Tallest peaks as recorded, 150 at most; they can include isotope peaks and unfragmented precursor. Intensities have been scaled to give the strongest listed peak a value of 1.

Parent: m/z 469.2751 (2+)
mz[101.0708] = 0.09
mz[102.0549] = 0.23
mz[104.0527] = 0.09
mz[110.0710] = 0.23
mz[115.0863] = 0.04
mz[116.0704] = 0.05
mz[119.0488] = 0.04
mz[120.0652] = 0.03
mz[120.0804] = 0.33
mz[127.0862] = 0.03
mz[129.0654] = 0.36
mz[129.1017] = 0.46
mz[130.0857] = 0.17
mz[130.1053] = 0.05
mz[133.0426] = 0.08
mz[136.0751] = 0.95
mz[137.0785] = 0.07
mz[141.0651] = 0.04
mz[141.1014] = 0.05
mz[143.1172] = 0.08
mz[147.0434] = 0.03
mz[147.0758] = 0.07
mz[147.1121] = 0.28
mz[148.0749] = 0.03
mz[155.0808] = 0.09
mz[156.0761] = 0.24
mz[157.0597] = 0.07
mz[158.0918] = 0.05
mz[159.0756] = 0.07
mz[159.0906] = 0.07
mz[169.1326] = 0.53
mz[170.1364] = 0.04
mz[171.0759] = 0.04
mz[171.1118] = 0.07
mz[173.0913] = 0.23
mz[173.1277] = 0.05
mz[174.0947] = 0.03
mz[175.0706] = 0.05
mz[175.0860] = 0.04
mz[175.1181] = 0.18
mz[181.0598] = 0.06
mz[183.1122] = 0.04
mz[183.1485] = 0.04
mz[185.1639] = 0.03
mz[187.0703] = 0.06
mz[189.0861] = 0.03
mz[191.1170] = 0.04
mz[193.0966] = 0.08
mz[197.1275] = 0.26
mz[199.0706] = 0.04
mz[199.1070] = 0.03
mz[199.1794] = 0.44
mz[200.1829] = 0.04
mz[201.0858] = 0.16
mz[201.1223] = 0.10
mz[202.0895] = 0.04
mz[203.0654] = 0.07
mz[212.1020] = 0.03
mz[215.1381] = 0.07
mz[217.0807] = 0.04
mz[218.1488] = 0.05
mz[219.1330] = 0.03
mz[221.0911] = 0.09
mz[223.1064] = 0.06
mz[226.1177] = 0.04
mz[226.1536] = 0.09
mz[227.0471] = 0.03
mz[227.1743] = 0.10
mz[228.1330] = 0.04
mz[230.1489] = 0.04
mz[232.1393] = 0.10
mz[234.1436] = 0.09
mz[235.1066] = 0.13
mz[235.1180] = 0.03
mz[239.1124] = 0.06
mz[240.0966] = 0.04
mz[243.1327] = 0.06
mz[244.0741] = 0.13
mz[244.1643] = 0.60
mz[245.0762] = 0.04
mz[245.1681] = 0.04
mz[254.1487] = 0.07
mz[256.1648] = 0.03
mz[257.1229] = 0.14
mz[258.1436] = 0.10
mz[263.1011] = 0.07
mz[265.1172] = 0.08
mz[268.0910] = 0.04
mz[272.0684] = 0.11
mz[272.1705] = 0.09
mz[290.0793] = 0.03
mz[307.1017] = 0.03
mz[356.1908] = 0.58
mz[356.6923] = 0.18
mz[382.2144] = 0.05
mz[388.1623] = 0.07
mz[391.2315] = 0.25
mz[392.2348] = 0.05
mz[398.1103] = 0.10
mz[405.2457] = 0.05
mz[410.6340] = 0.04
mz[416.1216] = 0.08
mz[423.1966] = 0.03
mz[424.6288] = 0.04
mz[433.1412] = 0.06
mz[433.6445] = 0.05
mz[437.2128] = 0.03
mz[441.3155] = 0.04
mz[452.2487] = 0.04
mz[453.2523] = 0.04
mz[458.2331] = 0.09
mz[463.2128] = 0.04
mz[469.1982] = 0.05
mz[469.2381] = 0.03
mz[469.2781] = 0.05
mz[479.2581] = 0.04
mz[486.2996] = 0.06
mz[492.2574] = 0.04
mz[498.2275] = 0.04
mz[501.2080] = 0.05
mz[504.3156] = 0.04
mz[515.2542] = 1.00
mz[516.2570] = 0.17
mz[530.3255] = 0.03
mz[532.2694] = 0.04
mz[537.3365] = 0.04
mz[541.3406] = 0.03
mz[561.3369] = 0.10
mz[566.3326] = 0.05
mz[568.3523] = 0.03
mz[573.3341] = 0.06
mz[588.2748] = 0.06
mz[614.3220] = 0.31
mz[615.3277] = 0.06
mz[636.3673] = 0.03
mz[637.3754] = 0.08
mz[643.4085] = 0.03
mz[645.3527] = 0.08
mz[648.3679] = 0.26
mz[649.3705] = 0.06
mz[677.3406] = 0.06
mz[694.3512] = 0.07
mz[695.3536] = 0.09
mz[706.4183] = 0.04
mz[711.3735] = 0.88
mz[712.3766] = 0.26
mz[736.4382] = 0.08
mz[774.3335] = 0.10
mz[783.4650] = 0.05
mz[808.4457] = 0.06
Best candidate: IIPVGPEGR
Match confidence: secure
Formula: C42H72N12O12; Error: -3.9 ppm; Share of listed intensity explained: 29%; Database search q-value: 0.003; Observed mass: 936.536 Da; Specificity: one end was not made by the enzyme; Stretches of unproven order: P6-E7
Labelled peaks: 175.1181 [y_1+], 232.1393 [y_2+], 458.2331 [y_4+], 515.2542 [y_5+], 614.3220 [y_6+], 711.3735 [y_7+], 356.1908 [y_7++], 227.1743 [b_2+], 158.0918 [y_1-NH3+], 498.2275 [y_5-NH3+], 694.3512 [y_7-NH3+], 199.1794 [a_2+], 254.1487 [int(PVG)], 102.0549 [immonium E], 200.1829 [a_2+ isotope], 356.6923 [y_7++ isotope], 516.2570 [y_5+ isotope], 615.3277 [y_6+ isotope], 712.3766 [y_7+ isotope]

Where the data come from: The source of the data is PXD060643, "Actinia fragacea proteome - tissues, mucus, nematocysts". The biological material was derived from Actinia fragacea. Recorded for this sample: extract: SDT buffer protein extract, trypsin digest. Proteins were digested with trypsin. MS/MS on Q Exactive HF, fragmentation by HCD.